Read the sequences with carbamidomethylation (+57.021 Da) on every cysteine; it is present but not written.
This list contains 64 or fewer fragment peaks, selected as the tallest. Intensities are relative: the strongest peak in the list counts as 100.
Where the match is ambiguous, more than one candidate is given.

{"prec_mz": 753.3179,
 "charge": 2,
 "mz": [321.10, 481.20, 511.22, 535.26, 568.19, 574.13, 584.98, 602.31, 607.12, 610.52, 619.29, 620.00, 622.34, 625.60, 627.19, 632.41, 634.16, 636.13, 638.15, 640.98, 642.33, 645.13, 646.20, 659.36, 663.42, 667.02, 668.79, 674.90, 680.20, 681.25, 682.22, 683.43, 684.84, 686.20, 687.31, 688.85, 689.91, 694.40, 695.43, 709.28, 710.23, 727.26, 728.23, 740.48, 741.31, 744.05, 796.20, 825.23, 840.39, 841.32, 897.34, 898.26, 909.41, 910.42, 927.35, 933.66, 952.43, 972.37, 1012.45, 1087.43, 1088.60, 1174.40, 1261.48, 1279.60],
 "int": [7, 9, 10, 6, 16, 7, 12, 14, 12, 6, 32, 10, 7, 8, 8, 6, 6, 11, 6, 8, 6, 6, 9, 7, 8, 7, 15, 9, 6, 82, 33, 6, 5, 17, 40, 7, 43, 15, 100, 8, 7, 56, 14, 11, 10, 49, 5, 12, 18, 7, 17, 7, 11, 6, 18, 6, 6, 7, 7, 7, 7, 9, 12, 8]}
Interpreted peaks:
- y3, 321.10
- y4, 481.20
- y5, 568.19
- y6, 681.25
- y7, 796.20
- y8, 897.34
- y9, 1012.45
- y10++, 584.98
- b7, 825.23
- y11-H3PO4++, 619.29
- b5-H3PO4, 511.22
- b7-H3PO4, 727.26
- b8-H3PO4, 840.39
- b9-H3PO4, 927.35
- b10-H3PO4, 1087.43
- b11-H3PO4, 1174.40
- b12-H3PO4, 1261.48
- parent-H2O++, 744.05
- y6 M+1, 682.22
- b7-H3PO4 M+1, 728.23
- b8-H3PO4 M+1, 841.32
- y8 M+1, 898.26
Peptide: VAS(ph)RDTDLSCSSK (0.99)
Modified residues: phosphorylation on S3
Precursor mass error: -1.1 ppm
Explained intensity: 46%
Order not shown by the fragments: V1-S3, S11-K13

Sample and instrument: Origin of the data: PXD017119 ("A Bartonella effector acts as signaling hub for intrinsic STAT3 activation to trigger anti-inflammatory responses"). Biological source: Mus musculus. Mouse dendritic-like JAWS II cells were induced to express GFP-fused Bartonella henselae effector BepD constructs. Phosphoproteomics was used to identify signaling changes, including STAT3 stimulation. The sample: strain: JAWS II; extract: TiO2 phosphopeptide enrichment. Source instrument: LTQ Orbitrap Elite. MS2 resolution: low (0.5 m/z tolerance).